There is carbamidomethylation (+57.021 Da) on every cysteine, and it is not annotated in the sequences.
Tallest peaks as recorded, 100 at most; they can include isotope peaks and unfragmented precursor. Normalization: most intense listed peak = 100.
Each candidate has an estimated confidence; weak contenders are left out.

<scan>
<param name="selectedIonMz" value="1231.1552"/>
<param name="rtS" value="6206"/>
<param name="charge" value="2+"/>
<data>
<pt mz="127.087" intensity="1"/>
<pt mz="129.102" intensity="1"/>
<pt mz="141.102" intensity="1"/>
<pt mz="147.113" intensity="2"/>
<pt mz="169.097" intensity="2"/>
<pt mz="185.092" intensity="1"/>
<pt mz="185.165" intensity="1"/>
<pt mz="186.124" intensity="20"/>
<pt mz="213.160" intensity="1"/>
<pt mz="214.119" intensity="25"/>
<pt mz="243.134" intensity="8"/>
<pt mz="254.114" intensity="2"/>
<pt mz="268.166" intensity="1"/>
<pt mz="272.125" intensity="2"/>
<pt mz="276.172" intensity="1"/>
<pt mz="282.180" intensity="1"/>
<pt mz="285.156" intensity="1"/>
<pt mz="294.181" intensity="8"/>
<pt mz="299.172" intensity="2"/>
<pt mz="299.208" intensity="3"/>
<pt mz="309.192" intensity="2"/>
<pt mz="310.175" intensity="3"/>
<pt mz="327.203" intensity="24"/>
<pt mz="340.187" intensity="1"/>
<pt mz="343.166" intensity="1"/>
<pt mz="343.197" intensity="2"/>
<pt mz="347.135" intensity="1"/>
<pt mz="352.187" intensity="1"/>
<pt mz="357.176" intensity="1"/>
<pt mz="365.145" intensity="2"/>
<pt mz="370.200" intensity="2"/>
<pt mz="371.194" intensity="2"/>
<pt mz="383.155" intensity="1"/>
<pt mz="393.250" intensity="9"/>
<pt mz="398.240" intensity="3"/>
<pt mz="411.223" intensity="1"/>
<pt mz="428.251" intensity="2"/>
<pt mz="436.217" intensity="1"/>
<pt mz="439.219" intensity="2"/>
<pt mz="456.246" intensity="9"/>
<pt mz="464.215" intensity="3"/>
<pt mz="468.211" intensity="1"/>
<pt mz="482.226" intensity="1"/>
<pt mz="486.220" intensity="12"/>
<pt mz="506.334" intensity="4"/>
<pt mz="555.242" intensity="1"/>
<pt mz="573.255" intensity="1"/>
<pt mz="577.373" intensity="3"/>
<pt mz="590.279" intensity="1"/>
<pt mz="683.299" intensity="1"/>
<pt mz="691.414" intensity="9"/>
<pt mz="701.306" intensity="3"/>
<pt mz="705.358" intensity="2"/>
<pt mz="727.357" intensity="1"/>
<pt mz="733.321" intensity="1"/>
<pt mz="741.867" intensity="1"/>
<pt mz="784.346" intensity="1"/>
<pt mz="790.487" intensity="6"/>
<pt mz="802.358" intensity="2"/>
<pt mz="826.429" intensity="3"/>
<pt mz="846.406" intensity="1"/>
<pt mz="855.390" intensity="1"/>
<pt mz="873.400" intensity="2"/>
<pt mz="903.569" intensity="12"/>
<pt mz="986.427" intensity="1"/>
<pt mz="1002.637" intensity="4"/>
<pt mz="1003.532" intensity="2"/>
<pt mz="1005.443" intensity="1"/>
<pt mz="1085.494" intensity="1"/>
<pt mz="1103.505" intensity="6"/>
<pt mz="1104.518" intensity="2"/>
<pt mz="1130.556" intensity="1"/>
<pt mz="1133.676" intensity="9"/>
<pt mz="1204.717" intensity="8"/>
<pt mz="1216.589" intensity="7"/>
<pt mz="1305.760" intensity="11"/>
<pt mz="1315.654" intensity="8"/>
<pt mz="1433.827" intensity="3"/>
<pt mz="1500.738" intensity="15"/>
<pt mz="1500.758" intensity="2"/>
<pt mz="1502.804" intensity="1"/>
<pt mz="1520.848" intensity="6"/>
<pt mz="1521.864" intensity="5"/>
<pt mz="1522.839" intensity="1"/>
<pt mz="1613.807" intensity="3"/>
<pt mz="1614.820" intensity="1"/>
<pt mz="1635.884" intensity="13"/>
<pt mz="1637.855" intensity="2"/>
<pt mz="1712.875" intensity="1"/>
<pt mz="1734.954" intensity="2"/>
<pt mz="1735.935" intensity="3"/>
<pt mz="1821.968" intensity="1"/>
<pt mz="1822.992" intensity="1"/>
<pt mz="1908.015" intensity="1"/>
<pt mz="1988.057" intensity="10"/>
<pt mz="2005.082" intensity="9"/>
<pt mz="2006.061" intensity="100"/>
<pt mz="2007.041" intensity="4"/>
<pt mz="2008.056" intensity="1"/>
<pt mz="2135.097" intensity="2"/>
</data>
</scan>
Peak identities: 147.113 = y(1), 294.181 = y(2), 393.250 = y(3), 506.334 = y(4), 577.373 = y(5), 691.414 = y(6), 790.487 = y(7), 903.569 = y(8), 1002.637 = y(9), 1133.676 = y(10), 1204.717 = y(11), 1305.760 = y(12), 1433.827 = y(13), 1520.848 = y(14), 1635.884 = y(15), 1734.954 = y(16), 1821.968 = y(17), 2006.061 = y(19), 1003.532 = y(19)++, 2135.097 = y(20), 214.119 = b(2), 327.203 = b(3), 456.246 = b(4), 727.357 = b(7), 826.429 = b(8), 129.102 = y(1)-H2O, 276.172 = y(2)-H2O, 1988.057 = y(19)-H2O, 309.192 = b(3)-H2O, 310.175 = b(3)-NH3, 439.219 = b(4)-NH3, 186.124 = a(2), 299.208 = a(3), 428.251 = a(4), 185.092 = internal PS, 185.165 = internal VL-CO, 213.160 = internal VL, 243.134 = internal LQ(+0.98), 254.114 = internal PSS-H2O, 272.125 = internal PSS, 285.156 = internal VNA, 299.172 = internal NAI, 340.187 = internal LQ(+0.98)P, 371.194 = internal PSSV, 398.240 = internal LVNA, 486.220 = internal PSSVD, 573.255 = internal PSSVDS, 1521.864 = y(14) isotope
Proposed peptide: NVLQ(+0.98)PSSVDSQTAMVLVNAIVFK
Confidence: near certain
Competing matches: n/a
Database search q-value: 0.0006
Protein: Ovalbumin (SERPINB14, P01012)
Position in protein: 160-182
Organism: Gallus gallus
Order taken from the database: N1-V2, P5-S6

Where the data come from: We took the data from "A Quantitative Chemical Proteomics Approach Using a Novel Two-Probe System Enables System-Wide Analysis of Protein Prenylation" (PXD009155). Organisms in this study: Homo sapiens and Mus musculus. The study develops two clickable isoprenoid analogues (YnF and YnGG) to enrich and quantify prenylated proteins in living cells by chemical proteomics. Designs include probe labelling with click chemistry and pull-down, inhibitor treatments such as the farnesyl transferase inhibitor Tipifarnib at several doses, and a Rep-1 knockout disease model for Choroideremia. Proteolytic enzyme: trypsin. Acquisition was done on Q Exactive.